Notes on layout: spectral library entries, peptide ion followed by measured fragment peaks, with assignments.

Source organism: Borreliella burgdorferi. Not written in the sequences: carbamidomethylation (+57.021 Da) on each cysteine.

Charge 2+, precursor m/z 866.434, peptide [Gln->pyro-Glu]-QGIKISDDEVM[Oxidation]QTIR
129.103 [0.90]
136.076 [0.04]
147.113 [0.03]
175.119 [0.08] y1
178.209 [0.05]
197.165 [0.04]
199.181 [0.13]
217.082 [0.02]
227.176 [0.03]
242.187 [0.09] internal-IK
254.151 [0.02] a3
270.109 [0.02]
275.208 [0.02]
288.204 [0.03] y2
342.204 [0.02]
389.252 [0.04] y3
392.230 [0.02] b4-H2O
410.241 [0.14] b4
495.330 [0.14] a5
497.273 [0.03]
505.315 [0.19] b5-H2O
517.311 [0.04] y4
523.326 [0.50] b5
600.348 [0.07] y5-CH4SO
610.358 [0.06] b6
664.347 [0.06] y5
693.867 [0.07] y12-CH4SO^2
699.417 [0.07] y6-CH4SO
701.385 [0.03]
725.384 [0.09] b7
725.866 [0.10] y12^2
763.414 [0.06] y6
791.911 [0.04]
802.432 [0.03]
825.432 [0.04]
828.460 [0.11] y7-CH4SO
834.436 [0.69] prec-CH4SO^2
840.411 [0.07] b8
857.429 [0.08] prec-H2O^2
892.457 [0.11] y7
915.517 [0.05]
943.486 [0.17] y8-CH4SO
969.455 [0.02] b9
1007.484 [0.14] y8
1030.542 [0.04]
1040.524 [0.07] a10
1058.513 [0.18] y9-CH4SO
1060.494 [0.02]
1068.519 [0.03] b10
1122.510 [0.15] y9
1127.535 [0.05]
1145.545 [1.00] y10-CH4SO
1182.590 [0.03]
1191.532 [0.07] y10-H2O
1209.543 [0.87] y10
1228.607 [0.04]
1240.619 [0.02]
1258.628 [0.40] y11-CH4SO
1292.608 [0.03]
1304.613 [0.03] y11-H2O
1322.626 [0.31] y11
1329.662 [0.02]
1443.674 [0.02]
1444.685 [0.07]
Confidence in the match: 99%